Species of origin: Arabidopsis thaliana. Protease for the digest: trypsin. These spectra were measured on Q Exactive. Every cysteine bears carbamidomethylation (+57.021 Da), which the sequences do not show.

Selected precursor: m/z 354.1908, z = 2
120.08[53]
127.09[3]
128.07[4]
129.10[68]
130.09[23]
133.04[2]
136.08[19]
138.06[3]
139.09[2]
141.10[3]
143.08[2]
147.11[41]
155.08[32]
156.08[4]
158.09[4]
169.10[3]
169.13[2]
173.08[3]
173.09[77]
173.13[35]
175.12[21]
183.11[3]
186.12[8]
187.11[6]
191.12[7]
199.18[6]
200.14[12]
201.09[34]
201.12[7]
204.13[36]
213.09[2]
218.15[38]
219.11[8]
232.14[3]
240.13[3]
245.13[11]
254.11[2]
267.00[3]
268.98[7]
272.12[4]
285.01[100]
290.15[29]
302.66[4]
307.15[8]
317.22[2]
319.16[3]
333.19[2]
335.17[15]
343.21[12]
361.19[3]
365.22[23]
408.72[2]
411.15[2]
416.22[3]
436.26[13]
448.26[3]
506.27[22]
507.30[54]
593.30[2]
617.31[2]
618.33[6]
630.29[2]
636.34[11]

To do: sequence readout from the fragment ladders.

With a charge of 2+, the precursor at m/z 354.1908 amounts to 706.367 Da as a neutral molecule.

y ladder as read from the C-terminus, with water plus a proton (19.018) as the base:
y1 147.11: +128.09 = K
y2 218.15: +71.04 = A
y3 365.22: +147.07 = F
y4 436.26: +71.04 = A
y5 507.30: +71.04 = A
y6 636.34: +129.04 = E
What remains between the final y ion and the whole peptide (MH+)? 71.03 = A

Series: b; read from: N-terminus; start: a proton (1.007):
b2 201.09: +200.08 = a gap (could be A + E, in either order)
b3 272.12: +71.03 = A

Matched peptide: AEAAFAK. Calculated mass: 706.365 Da.

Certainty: 99%
Interpreted peaks:
ion	m/z
y1+	147.11
y2+	218.15
y3+	365.22
y4+	436.26
y5+	507.30
y6+	636.34
b2+	201.09
b3+	272.12
y1-H2O+	129.10
y1-NH3+	130.09
y2-H2O+	200.14
y2-NH3+	201.12
y6-H2O+	618.33
b3-H2O+	254.11
a2+	173.09
internal AA	143.08
internal AF-CO	191.12
internal AF	219.11
internal AAF	290.15
internal AAFA	361.19
immonium F	120.08